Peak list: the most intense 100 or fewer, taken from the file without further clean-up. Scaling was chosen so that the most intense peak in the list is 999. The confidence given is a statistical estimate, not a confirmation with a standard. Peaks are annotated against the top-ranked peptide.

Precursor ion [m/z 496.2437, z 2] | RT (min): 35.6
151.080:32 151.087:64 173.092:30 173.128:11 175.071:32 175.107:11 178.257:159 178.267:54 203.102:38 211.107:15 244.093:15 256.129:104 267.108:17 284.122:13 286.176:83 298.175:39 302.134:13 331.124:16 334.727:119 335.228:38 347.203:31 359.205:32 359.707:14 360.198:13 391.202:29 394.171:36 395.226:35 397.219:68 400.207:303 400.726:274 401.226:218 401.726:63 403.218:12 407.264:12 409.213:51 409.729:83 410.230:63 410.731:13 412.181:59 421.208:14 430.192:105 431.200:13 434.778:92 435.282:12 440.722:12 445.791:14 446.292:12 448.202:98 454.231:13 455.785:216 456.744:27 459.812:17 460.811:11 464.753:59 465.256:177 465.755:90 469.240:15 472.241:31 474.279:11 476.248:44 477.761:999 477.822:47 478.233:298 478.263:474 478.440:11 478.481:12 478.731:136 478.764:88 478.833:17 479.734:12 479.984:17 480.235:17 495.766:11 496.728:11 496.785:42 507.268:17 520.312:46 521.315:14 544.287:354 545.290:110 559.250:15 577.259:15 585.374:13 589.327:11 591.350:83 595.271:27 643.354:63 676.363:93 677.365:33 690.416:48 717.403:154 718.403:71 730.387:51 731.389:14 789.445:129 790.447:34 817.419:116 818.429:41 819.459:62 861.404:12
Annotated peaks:
ion	m/z
y3 +LQH	397.219
y4 +F	544.287
y5 +V	643.354
y6 +S	730.387
y7 +S	817.419
y7^2+	409.213
b2 +SS	175.071
b5 +SSV	448.202
b6 +F	595.271
y2-NH3	267.108
y7-H2O^2+	400.207
b3-H2O	244.093
b4-H2O	331.124
b5-H2O	430.192
b6-H2O	577.259
int SSVF	421.208
y4 13C	545.290
y6 13C	731.389
y7 13C	818.429
Top hit: SSSSVFLQH
Confidence: confident
Other contenders: -
Theoretical neutral mass: 990.4771 Da | Mass error: -4.2 ppm | Share of listed intensity explained: 21% | Bonds covered: 5 of 8 | Species: Homo sapiens | Order not shown by the fragments: L7-H9

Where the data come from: Origin (species): Homo sapiens. Experimental condition: material: brain tumor tissue; clinical group: medulloblastoma; extract: HLA class I immunoprecipitation (W6/32). The samples were not digested with a protease. For these measurements the instrument was Orbitrap Fusion Lumos and fragmentation was done by CID.